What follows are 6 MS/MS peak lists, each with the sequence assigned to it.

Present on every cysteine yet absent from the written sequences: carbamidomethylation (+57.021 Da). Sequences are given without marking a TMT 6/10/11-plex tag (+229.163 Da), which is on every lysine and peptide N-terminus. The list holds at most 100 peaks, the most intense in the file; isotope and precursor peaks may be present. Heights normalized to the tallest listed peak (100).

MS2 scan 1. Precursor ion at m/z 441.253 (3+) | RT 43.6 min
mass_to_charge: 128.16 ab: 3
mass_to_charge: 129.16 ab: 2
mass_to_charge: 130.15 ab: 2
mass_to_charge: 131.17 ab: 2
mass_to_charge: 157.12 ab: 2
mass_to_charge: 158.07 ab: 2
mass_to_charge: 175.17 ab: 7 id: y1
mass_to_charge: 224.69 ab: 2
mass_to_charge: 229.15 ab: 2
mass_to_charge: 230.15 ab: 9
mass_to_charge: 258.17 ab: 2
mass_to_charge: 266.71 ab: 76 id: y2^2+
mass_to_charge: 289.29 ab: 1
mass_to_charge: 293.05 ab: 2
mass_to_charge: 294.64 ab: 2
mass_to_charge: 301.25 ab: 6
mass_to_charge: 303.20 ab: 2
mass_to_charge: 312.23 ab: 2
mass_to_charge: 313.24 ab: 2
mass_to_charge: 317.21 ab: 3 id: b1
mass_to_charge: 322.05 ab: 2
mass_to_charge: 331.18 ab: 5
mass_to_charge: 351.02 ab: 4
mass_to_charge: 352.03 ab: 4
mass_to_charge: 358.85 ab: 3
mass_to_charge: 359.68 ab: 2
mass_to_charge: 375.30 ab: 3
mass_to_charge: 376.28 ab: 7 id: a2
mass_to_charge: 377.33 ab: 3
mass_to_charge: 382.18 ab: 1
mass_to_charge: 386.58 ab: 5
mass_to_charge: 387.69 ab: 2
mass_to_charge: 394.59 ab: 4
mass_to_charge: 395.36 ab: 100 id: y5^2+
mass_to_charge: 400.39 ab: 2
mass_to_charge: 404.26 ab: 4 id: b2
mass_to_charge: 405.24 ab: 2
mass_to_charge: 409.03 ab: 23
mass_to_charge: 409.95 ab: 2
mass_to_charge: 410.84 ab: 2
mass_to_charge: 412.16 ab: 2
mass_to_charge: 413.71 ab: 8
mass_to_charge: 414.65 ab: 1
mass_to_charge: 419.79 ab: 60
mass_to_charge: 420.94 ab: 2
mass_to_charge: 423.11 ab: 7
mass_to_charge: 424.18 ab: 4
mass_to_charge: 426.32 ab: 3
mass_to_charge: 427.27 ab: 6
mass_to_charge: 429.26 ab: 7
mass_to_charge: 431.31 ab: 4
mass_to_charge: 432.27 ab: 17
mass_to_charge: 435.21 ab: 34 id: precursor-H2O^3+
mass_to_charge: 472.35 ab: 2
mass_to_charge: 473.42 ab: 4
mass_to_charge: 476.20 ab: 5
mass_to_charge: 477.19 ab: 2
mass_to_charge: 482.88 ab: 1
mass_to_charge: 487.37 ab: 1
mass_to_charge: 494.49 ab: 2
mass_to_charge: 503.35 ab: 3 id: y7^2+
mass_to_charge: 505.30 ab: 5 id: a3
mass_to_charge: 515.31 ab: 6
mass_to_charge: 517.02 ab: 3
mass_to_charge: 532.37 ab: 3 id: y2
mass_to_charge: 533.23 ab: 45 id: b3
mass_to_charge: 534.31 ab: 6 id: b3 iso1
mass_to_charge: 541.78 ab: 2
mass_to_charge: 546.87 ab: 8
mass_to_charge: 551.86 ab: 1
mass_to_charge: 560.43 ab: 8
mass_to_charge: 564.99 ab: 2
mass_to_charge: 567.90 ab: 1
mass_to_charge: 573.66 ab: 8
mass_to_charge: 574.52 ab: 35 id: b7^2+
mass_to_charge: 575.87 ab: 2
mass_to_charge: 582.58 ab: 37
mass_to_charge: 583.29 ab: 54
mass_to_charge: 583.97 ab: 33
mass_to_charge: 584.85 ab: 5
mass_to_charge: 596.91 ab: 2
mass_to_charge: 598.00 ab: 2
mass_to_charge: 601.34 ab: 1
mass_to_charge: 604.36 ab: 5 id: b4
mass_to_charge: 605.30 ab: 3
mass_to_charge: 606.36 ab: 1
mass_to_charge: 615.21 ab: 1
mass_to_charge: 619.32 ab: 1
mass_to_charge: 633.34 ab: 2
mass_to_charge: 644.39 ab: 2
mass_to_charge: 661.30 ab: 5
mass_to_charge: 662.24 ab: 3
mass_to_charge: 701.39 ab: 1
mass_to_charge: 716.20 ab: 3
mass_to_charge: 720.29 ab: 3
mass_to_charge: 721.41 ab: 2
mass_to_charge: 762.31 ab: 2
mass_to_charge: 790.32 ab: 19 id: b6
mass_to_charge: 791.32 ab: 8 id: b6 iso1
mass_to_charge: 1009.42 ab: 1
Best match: SSEAGEKR
Probability: 99%
Alternative assignments: none
Protein's organism: Rattus norvegicus

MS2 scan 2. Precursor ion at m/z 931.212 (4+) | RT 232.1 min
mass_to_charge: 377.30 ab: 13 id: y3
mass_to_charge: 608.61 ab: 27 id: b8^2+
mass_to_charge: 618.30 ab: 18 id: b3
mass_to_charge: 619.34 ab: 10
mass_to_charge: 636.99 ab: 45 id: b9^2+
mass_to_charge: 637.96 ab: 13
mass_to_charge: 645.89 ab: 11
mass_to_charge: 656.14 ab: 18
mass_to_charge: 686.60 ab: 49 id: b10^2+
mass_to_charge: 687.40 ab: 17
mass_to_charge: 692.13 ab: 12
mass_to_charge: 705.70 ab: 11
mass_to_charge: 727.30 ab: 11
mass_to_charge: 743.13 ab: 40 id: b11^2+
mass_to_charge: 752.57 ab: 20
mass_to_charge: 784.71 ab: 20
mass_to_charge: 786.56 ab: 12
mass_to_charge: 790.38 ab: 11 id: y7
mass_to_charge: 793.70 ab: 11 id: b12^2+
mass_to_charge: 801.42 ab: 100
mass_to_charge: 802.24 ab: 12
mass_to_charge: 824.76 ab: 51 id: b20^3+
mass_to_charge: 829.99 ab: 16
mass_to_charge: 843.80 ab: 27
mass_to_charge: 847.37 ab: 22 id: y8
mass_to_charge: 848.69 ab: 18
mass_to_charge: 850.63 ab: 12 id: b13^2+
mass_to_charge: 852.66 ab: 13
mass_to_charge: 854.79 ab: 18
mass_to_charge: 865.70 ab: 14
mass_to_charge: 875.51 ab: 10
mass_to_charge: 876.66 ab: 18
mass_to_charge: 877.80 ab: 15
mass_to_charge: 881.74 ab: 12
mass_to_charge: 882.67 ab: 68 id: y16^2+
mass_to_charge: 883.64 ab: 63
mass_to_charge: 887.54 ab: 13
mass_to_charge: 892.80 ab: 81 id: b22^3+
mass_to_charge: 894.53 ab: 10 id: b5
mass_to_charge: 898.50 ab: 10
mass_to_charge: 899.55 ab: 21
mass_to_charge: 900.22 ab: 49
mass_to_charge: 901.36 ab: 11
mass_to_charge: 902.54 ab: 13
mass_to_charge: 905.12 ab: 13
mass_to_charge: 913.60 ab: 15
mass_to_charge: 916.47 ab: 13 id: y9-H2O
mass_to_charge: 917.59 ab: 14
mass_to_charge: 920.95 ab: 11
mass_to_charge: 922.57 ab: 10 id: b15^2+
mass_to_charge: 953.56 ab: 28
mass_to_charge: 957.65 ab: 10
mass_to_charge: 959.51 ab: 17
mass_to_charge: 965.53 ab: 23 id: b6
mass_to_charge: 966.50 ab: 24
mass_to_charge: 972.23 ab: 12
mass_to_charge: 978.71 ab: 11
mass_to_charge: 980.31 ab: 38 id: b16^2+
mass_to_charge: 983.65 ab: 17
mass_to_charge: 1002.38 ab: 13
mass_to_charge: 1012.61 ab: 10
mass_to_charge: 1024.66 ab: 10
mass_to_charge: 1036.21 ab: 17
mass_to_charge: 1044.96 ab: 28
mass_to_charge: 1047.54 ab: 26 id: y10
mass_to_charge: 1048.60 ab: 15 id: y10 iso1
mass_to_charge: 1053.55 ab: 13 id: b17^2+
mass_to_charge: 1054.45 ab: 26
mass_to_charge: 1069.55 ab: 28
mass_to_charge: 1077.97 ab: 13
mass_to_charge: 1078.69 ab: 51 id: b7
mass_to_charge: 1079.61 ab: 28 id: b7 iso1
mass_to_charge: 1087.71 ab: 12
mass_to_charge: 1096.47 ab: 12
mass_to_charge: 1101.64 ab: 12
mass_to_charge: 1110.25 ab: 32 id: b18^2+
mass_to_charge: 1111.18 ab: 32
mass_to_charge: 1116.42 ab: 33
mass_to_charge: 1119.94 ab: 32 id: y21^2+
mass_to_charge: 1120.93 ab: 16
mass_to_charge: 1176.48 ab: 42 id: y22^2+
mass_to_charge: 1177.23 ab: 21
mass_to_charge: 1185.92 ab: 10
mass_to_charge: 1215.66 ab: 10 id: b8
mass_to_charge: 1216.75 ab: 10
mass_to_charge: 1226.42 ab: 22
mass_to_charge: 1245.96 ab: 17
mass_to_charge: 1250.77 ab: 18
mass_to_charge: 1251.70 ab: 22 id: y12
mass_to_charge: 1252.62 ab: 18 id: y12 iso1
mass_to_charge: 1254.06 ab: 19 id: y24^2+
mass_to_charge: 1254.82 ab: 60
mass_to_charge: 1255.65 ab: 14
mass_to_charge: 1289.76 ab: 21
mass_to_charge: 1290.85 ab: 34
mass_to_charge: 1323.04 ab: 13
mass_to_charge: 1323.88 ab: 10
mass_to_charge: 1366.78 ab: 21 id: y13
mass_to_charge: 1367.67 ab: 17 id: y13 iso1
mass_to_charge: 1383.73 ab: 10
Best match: LCDLYALHGVLTNSGDFLHDGFLSGAQVDMAR
Probability: 99%
Alternative assignments: none
Protein's organism: Rattus norvegicus

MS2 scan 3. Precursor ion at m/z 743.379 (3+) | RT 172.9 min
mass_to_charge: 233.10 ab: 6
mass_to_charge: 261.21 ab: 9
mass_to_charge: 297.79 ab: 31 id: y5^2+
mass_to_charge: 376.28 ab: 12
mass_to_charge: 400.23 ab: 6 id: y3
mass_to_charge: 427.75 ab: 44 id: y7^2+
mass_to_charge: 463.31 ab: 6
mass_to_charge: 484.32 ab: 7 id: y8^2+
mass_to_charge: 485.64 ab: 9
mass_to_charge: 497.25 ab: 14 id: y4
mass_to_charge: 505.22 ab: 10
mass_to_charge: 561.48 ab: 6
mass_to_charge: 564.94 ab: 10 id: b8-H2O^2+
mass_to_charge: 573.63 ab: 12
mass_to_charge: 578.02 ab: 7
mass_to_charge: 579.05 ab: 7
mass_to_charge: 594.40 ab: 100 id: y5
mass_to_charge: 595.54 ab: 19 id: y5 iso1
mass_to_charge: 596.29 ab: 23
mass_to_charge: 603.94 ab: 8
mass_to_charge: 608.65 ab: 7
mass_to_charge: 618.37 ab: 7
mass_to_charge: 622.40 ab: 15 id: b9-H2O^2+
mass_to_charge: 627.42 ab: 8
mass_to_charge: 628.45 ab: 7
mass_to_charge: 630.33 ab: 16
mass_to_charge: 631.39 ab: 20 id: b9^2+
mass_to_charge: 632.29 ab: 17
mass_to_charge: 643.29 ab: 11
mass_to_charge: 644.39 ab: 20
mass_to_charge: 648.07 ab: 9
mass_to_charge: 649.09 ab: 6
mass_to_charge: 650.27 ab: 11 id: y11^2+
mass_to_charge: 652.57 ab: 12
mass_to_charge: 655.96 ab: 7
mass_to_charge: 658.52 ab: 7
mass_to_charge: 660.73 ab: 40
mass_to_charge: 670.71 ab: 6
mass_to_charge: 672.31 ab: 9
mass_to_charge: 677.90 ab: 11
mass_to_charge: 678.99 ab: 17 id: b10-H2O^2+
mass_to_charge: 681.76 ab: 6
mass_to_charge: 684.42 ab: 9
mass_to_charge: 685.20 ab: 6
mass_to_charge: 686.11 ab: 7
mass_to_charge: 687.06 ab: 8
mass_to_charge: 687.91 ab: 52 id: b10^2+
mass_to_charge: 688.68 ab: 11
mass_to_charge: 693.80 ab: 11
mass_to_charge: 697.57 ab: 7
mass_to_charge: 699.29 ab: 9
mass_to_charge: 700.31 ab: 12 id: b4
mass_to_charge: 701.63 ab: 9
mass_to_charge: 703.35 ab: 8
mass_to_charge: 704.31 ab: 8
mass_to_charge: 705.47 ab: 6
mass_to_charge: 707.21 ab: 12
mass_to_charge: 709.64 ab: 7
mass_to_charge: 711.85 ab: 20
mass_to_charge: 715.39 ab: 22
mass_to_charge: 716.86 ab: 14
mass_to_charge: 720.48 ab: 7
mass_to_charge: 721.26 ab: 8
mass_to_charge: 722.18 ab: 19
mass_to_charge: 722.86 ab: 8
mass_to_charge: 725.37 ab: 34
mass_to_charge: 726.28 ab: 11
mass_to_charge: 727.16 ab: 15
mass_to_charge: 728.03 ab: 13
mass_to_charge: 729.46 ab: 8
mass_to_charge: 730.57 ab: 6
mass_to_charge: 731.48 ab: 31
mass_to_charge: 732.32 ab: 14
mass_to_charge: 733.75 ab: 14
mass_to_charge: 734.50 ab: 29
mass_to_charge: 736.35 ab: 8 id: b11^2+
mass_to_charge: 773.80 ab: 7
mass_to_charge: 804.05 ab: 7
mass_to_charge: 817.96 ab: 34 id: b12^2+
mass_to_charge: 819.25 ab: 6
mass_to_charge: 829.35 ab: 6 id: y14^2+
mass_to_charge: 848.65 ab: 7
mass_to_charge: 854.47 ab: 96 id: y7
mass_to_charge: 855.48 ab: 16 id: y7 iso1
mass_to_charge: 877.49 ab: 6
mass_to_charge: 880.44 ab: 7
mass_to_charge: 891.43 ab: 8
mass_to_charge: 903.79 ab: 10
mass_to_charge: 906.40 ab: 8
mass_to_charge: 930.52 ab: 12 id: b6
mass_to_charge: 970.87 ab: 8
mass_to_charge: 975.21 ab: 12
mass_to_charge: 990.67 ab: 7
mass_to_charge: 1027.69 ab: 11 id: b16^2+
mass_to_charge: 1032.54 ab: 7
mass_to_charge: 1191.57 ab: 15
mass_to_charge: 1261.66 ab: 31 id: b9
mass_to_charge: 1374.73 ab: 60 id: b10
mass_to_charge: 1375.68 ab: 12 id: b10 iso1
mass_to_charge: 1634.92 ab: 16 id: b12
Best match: ILDETEDTDLPYPPPQR
Probability: 99%
Alternative assignments: none
Protein's organism: Rattus norvegicus

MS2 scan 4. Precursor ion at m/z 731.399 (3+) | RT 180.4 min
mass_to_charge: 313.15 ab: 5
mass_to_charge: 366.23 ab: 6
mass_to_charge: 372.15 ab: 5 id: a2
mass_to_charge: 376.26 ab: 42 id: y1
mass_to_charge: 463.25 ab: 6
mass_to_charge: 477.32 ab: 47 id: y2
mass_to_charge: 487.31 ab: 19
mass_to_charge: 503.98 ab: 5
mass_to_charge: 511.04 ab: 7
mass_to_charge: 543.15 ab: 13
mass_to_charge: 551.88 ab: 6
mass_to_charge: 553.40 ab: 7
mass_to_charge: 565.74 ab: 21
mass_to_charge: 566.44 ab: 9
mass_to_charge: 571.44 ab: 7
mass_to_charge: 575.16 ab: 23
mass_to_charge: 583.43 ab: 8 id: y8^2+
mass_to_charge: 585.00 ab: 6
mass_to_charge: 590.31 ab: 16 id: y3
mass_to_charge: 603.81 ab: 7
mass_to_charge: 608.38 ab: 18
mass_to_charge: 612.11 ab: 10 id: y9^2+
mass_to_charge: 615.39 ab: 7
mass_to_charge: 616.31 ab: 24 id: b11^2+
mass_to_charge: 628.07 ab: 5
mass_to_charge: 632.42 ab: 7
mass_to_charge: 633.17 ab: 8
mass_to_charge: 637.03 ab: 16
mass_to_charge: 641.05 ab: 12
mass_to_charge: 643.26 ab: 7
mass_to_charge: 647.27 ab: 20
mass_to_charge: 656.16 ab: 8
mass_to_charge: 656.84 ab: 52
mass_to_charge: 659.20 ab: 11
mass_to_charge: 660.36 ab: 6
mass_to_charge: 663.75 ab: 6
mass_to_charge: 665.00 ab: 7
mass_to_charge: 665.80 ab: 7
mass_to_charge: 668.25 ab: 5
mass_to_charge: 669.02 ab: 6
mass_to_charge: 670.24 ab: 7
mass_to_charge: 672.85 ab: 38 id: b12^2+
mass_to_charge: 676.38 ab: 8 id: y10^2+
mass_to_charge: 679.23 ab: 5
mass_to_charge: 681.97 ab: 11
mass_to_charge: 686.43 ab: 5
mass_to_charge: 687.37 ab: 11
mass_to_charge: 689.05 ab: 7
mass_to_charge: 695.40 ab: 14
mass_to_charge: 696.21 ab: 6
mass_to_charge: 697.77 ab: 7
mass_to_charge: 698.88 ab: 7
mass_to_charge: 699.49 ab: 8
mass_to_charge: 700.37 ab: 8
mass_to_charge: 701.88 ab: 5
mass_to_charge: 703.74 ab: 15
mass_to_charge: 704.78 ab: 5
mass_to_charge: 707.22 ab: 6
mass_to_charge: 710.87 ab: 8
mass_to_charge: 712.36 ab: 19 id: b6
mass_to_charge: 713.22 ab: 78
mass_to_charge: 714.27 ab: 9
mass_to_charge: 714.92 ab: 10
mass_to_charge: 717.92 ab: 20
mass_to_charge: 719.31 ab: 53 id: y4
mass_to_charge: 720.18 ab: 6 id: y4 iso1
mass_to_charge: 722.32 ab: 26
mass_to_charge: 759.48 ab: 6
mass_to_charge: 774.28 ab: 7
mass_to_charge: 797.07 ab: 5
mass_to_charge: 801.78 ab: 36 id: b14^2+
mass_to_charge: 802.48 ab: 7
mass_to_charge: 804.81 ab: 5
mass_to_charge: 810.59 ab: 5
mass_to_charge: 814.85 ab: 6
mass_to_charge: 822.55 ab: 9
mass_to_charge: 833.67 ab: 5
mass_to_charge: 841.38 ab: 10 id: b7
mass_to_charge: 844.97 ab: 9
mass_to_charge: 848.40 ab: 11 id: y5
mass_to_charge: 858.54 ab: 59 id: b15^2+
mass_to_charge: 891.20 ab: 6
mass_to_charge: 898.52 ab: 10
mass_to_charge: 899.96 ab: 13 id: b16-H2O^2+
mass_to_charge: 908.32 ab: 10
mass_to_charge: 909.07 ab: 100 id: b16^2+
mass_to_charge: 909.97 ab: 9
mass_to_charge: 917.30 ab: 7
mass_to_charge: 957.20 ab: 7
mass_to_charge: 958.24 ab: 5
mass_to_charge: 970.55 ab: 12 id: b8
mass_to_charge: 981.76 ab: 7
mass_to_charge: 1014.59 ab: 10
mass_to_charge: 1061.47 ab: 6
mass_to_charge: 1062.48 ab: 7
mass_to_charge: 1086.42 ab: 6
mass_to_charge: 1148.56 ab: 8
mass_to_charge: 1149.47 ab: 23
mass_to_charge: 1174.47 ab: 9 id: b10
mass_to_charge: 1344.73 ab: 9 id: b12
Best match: VAGALAEEGM(ox)GLEEITK
Probability: 99%
Alternative assignments: none
Protein's organism: Rattus norvegicus

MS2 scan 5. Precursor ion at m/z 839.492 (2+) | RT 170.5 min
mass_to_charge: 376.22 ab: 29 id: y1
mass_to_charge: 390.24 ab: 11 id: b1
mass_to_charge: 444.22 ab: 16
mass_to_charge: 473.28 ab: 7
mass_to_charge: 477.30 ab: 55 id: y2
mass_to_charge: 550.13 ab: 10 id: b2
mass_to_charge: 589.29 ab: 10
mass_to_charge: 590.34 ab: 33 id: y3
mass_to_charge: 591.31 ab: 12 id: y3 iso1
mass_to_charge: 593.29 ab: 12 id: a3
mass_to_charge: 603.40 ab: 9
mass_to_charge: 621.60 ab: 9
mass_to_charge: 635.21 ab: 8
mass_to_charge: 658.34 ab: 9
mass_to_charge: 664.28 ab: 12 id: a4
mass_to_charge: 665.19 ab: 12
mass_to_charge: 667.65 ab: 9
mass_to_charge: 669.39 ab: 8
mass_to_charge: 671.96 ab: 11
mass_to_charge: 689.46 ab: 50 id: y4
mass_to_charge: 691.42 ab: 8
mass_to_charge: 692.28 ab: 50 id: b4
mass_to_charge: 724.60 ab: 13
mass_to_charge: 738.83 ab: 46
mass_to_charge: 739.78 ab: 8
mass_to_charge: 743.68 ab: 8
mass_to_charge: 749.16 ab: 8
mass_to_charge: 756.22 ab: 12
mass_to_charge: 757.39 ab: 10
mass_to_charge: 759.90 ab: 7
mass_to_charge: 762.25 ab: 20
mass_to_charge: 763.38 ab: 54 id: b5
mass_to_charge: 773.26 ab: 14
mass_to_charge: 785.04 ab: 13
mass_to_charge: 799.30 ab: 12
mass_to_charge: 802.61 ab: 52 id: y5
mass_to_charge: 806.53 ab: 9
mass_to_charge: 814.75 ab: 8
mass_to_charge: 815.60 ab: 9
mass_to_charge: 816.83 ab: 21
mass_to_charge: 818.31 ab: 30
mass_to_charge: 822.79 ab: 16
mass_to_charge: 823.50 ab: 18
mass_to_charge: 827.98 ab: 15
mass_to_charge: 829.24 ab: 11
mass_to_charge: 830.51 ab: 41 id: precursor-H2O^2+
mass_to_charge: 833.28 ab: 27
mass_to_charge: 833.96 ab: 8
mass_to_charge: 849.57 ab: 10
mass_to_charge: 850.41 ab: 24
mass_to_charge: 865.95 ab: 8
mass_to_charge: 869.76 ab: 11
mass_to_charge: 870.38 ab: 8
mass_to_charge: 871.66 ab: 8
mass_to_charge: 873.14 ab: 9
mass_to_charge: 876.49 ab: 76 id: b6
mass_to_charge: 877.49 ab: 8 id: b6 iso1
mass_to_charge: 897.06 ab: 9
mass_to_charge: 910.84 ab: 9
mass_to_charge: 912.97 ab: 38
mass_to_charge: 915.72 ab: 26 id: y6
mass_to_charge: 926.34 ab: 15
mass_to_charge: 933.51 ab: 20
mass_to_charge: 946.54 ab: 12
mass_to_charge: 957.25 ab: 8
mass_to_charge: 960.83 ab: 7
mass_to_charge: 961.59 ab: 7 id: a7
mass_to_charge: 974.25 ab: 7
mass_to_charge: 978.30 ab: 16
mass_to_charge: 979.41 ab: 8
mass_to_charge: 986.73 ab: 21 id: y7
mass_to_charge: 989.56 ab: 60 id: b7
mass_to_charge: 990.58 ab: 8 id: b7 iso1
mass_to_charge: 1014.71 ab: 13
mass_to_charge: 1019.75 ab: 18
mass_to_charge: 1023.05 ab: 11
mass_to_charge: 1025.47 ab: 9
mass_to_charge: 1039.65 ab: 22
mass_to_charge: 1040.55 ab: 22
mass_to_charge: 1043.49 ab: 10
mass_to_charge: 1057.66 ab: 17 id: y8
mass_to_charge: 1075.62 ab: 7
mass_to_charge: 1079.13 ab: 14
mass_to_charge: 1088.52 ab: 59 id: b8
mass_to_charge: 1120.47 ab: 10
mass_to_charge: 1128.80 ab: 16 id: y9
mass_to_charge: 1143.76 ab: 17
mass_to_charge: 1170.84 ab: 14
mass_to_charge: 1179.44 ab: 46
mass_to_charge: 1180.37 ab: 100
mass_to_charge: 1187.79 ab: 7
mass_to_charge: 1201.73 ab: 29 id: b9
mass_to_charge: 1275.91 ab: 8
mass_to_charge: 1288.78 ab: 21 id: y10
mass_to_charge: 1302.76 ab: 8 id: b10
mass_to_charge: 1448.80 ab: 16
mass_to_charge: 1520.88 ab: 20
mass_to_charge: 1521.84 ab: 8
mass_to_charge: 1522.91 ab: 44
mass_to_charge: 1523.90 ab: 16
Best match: CCAAAIIVLTK
Probability: 99%
Alternative assignments: none
Protein's organism: Rattus norvegicus

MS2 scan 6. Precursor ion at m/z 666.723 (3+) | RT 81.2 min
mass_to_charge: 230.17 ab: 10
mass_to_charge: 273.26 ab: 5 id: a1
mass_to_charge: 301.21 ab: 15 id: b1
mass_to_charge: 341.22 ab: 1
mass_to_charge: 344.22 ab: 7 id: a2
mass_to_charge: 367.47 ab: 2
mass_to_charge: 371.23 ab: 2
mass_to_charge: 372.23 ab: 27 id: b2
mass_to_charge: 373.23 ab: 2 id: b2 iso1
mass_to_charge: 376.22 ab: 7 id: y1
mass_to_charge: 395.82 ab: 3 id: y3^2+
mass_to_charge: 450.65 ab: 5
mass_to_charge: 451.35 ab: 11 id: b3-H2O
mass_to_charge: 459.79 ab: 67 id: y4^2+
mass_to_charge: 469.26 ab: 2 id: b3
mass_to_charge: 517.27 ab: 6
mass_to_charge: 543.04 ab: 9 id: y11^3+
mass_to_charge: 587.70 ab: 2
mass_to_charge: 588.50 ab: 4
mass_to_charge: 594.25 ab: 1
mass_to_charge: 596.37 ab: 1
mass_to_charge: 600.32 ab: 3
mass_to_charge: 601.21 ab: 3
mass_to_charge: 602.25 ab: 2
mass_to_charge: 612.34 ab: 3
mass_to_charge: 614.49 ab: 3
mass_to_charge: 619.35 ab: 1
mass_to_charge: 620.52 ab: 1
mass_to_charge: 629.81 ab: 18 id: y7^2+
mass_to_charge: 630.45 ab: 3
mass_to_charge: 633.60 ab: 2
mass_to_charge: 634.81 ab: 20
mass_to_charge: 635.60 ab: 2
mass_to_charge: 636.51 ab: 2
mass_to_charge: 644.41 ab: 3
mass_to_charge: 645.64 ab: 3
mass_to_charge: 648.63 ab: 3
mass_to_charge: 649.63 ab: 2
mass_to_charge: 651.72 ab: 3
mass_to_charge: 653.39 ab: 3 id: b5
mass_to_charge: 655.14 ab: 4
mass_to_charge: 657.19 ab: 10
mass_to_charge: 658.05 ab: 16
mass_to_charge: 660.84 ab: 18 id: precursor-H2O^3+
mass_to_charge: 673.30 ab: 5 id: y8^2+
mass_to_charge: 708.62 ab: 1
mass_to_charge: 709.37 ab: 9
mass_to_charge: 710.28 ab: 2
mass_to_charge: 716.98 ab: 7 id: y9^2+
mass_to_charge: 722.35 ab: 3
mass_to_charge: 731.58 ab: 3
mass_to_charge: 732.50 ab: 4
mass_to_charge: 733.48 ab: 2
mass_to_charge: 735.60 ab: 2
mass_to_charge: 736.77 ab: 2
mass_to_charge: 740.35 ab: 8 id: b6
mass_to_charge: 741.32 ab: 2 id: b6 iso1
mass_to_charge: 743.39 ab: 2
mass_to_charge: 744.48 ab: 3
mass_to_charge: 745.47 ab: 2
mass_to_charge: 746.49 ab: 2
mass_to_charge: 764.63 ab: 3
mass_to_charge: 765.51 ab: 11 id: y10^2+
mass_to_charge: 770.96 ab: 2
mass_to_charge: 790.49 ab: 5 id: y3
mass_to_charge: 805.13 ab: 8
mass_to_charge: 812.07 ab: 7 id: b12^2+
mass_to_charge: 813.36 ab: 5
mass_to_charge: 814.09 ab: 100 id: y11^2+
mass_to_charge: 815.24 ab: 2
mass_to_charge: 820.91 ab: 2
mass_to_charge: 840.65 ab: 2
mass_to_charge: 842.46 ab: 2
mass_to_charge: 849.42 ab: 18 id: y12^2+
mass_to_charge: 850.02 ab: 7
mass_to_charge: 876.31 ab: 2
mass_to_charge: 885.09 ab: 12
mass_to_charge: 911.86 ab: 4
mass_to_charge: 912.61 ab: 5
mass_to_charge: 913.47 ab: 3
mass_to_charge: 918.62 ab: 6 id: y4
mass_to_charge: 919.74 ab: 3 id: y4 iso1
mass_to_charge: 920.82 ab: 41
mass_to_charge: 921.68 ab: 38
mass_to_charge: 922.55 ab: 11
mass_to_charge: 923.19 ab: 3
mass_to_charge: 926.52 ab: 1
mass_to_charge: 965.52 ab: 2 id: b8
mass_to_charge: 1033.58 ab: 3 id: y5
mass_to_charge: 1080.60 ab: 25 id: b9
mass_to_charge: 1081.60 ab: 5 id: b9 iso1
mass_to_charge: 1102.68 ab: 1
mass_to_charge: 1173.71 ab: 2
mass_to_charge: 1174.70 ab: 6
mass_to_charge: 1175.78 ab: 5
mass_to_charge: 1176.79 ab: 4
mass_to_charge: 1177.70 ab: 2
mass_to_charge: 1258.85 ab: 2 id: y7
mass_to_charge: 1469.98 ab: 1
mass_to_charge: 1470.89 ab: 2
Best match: AAPPSSPQDQGKK
Probability: 99%
Alternative assignments: none
Protein's organism: Rattus norvegicus

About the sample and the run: Organism(s): Rattus norvegicus. Conditions of this sample: strain: Han Wistar (RjHan:WI); time: 12 weeks on diet; diet: CDAA and CSAA animals mixed in one TMT plex. Proteolytic enzyme: trypsin. Measured on Orbitrap Fusion Lumos (CID). Fragment masses are of low resolution, good to about 0.5 m/z.